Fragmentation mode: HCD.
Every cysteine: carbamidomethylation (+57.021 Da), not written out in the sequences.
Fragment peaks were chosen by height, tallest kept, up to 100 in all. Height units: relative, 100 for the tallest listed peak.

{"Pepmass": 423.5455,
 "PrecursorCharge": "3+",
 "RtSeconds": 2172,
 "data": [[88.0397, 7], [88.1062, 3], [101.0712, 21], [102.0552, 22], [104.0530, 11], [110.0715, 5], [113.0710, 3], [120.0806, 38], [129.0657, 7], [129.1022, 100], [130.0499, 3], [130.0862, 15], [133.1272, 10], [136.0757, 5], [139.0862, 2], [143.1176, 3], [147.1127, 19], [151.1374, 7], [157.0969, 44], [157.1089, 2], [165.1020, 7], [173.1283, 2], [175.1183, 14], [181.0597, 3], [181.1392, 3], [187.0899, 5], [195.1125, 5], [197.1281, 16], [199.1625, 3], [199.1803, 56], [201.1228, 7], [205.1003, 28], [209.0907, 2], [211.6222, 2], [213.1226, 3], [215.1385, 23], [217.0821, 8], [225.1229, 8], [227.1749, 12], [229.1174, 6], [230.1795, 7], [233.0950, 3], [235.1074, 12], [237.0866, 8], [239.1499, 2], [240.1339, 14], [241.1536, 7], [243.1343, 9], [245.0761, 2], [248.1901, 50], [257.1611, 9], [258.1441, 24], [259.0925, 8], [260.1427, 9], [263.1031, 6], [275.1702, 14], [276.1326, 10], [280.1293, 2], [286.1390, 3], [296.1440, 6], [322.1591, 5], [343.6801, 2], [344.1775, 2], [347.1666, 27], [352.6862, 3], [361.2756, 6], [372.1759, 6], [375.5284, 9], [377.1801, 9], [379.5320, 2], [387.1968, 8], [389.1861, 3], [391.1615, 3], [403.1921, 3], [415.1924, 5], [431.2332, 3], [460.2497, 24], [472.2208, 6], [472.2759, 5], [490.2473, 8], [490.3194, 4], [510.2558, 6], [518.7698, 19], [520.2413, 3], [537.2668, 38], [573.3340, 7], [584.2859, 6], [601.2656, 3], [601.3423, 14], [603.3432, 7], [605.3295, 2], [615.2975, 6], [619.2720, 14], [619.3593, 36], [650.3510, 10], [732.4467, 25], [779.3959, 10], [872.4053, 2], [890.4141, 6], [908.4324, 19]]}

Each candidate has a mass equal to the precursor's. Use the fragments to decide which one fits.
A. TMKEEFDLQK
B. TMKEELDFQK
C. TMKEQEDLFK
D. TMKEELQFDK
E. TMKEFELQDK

Candidate B. The counts of b and y ions that match are 9 for A, 11 for B, 6 for C, 9 for D and 6 for E.

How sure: 99%
Marked peaks:
mz,ion
129.10,y1-H2O
120.08,imm. F
537.27,y4
205.10,a2
258.14,y2-NH3
102.06,imm. E
101.07,imm. Q
147.11,y1
908.43,y7
518.77,y8^2+
130.09,y1-NH3
619.27,b5
275.17,y2
104.05,imm. M
650.35,y5
779.40,y6
257.16,y2-H2O
88.04,imm. D
510.26,y8-NH3^2+
890.41,y7-H2O
372.18,EEL internal
472.22,b4-H2O
584.29,y9^2+
415.19,b7-H2O^2+
233.10,b2
601.27,b5-H2O
391.16,DFQ internal
520.24,y4-NH3
389.19,MKE internal
211.62,y3^2+